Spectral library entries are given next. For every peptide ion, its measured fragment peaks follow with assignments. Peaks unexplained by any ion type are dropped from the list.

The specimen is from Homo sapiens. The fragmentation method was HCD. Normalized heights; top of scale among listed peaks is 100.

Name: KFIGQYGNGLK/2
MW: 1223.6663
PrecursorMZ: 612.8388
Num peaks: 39
120.081 12 immonium F
129.102 100 y1-H2O
130.086 10 y1-NH3
147.113 16 y1
233.164 6 FI-CO internal
248.173 2 a2
258.160 11 b2-H2O
259.143 11 b2-NH3
260.197 2 y2
261.158 3 FI internal
276.169 21 b2
317.217 6 y3
361.259 6 a3
371.243 17 b3-H2O
372.226 2 b3-NH3
389.255 17 b3
392.155 2 YGNG internal
431.259 3 y4
483.243 3 b9²⁺
488.283 14 y5
557.312 3 b5-NH3
574.331 2 b5
603.835 6 precursor-H2O²⁺
604.327 26 precursor-NH3²⁺
634.313 3 y6-NH3
651.345 24 y6
737.398 2 b6
762.379 5 y7-NH3
779.408 5 y7
819.402 9 y8-NH3
836.422 82 y8
932.488 8 y9-NH3
948.448 3 b9-NH3
949.508 89 y9
965.481 12 b9
1061.538 3 b10-NH3
1078.565 11 b10
1079.559 12 y10-NH3
1096.577 64 y10
Confidence in the match: very strong